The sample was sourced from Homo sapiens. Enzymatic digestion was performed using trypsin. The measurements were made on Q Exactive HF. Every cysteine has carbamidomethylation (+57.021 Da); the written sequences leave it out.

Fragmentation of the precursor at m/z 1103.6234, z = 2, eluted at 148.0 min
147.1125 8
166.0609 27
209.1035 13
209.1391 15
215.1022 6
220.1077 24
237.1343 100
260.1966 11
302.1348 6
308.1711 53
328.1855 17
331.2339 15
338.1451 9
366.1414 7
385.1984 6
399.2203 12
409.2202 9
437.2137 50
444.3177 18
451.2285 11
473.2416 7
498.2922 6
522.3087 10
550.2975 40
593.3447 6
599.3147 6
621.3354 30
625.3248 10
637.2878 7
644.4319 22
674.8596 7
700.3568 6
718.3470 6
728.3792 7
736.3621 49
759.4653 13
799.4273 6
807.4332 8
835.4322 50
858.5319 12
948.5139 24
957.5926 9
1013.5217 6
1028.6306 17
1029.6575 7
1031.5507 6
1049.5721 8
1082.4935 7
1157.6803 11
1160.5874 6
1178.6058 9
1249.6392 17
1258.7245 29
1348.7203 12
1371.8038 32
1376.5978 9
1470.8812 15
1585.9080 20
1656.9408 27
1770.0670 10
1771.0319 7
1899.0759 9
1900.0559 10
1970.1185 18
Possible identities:
1. VHAELADVLTEAVVDSILAIK (prob. 0.99)
Mods: none | Share of listed intensity explained: 83% | Backbone bonds with an ion: 18 of 20 | Protein: T-complex protein 1 subunit zeta (CCT6A, P40227) | Precursor neutral mass: 2205.232 Da | Order not shown by the fragments: V1-H2, S16-I17
What each peak is:
147.1125  y(1)
209.1035  internal-HA
209.1391  a(2)
215.1022  internal-DV
237.1343  b(2)
260.1966  y(2)
302.1348  internal-TEA
308.1711  b(3)
328.1855  internal-DVL
331.2339  y(3)
338.1451  internal-HAE
399.2203  internal-LADV
409.2202  a(4)
437.2137  b(4)
444.3177  y(4)
451.2285  internal-HAEL
550.2975  b(5)
593.3447  a(6)
621.3354  b(6)
625.3248  b(12)²⁺
644.4319  y(6)
674.8596  b(13)²⁺
718.3470  b(7)-H2O
736.3621  b(7)
759.4653  y(7)
807.4332  a(8)
835.4322  b(8)
858.5319  y(8)
948.5139  b(9)
957.5926  y(9)
1028.6306  y(10)
1031.5507  b(10)-H2O
1049.5721  b(10)
1157.6803  y(11)
1160.5874  b(11)-H2O
1178.6058  b(11)
1249.6392  b(12)
1258.7245  y(12)
1348.7203  b(13)
1371.8038  y(13)
1470.8812  y(14)
1585.9080  y(15)
1656.9408  y(16)
1899.0759  y(18)
1970.1185  y(19)